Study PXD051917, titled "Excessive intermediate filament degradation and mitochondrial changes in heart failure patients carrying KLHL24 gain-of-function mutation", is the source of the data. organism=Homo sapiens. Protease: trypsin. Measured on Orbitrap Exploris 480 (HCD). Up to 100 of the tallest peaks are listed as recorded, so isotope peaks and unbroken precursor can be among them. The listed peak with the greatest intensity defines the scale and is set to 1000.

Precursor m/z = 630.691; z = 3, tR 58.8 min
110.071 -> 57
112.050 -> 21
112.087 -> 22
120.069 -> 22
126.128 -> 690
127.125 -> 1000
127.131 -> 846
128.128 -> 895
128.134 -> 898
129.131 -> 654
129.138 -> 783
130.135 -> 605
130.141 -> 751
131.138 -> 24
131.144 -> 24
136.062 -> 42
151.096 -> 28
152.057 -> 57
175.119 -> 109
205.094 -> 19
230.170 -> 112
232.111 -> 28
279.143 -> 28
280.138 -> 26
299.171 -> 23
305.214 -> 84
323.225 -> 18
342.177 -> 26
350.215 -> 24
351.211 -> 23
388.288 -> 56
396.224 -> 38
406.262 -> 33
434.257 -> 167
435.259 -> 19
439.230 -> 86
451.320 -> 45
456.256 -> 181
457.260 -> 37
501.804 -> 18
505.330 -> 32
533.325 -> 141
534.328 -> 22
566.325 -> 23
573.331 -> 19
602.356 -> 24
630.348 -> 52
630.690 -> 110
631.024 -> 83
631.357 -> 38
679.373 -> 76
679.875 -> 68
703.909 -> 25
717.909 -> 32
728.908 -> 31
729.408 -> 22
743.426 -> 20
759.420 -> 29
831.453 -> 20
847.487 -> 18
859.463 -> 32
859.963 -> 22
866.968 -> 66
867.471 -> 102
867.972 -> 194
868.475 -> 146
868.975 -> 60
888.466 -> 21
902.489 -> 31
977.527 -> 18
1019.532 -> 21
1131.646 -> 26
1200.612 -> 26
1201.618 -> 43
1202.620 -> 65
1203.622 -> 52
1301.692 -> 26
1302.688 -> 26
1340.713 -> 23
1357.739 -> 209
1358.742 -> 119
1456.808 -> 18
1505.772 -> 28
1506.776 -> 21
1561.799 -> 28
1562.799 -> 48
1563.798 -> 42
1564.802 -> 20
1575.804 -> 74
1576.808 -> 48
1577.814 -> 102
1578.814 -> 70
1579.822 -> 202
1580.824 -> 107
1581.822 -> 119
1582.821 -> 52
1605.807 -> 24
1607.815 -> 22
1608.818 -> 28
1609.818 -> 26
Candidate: (tmtpro)-EVPEENK(tmtpro)PPSR
Assignment confidence: high
Lower-ranked matches: none
Mods: a TMTpro tag on the N-terminus and a TMTpro tag on K7; Protein match: Solute carrier family 38 member 10 (SLC38A10, Q9HBR0); Protein positions: 515-525; Species: Homo sapiens; Measured neutral mass: 1889.051 Da
Ion assignments:
mz,ion
127.125,tag reporter
128.134,tag reporter
128.128,tag reporter
127.131,tag reporter
129.138,tag reporter
130.141,tag reporter
126.128,tag reporter
129.131,tag reporter
130.135,tag reporter
1357.739,y9
456.256,y4
434.257,b1
533.325,b2
1358.742,y9 isotope
630.690,p+++
175.119,y1
439.230,y4-NH3
305.214,whole tag
631.024,p+++ isotope
679.373,y9++
679.875,y9++ isotope
631.357,p+++ 2nd isotope
457.260,y4 isotope
406.262,a1
505.330,a2
717.909,b7++
728.908,y10++
902.489,internal-PEENK(tmtpro)
759.420,b4
342.177,y3-NH3
1131.646,y7
131.144,tag reporter
131.138,tag reporter
1340.713,y9-NH3
566.325,y7++
729.408,y10++ isotope
112.087,imm R-NH3
534.328,b2 isotope
888.466,b5
435.259,b1 isotope
1456.808,y10
501.804,y6++